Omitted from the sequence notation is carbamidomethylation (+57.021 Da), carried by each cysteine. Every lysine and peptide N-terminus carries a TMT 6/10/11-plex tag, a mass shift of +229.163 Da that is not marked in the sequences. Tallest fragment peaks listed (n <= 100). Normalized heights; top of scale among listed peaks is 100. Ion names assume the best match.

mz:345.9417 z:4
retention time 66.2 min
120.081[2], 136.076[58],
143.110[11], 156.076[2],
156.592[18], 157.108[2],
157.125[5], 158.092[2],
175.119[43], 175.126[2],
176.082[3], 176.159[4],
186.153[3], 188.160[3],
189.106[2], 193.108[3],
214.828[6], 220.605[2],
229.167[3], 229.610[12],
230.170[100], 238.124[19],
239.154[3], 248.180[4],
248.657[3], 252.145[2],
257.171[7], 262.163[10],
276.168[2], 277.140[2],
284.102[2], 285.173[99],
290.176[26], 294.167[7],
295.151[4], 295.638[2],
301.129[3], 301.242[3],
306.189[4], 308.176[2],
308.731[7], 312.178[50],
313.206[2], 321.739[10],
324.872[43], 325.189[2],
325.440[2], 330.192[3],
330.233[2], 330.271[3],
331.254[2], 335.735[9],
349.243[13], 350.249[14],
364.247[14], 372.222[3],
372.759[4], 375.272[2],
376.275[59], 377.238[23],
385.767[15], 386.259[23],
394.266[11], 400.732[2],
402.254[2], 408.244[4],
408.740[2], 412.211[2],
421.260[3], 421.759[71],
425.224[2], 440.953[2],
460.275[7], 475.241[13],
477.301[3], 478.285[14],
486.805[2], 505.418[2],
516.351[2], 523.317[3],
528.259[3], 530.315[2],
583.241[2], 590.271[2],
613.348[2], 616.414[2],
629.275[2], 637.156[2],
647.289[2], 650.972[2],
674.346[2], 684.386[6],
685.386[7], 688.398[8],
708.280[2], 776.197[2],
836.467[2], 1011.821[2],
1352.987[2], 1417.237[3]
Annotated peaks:
136.076,imm(Y)
156.592,y2(2+)
157.108,y1-H2O
158.092,y1-NH3
175.119,y1
229.610,y3-NH3(2+)
230.170,intact tag
238.124,y3(2+)
294.167,y2-H2O
295.151,y2-NH3
295.638,y4(2+)
312.178,y2
475.241,y3
530.315,internal KGD
590.271,y4
629.275,y5-H2O
647.289,y5
ID: M[Oxidation]KGDYHR
ID confidence: 0.99
Modified residues: oxidation on M1 | Elemental formula: C54[13C]8H99N15[15N]2O16S | Calculated monoisotopic mass: 1379.7385 Da | Intensity explained: 34% | Backbone bonds with an ion: 5 of 6 | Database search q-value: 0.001 | Protein match: 14-3-3 protein epsilon (YWHAE, P62258) | Precursor neutral mass: 1379.738 Da

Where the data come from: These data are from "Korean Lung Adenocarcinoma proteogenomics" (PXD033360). The sample comes from Homo sapiens. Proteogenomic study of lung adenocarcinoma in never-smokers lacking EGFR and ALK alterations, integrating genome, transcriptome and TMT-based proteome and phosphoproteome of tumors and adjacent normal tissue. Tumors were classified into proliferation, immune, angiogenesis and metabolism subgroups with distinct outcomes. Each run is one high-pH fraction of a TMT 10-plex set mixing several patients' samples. Sample conditions: material: lung tissue; clinical group: never-smoker lung adenocarcinoma without EGFR or ALK alteration; extract: tryptic peptides, high-pH reversed-phase fraction, global proteome; fraction: 22. The digesting enzyme was trypsin. The fragmentation method was HCD, and the measurements were made on Q Exactive.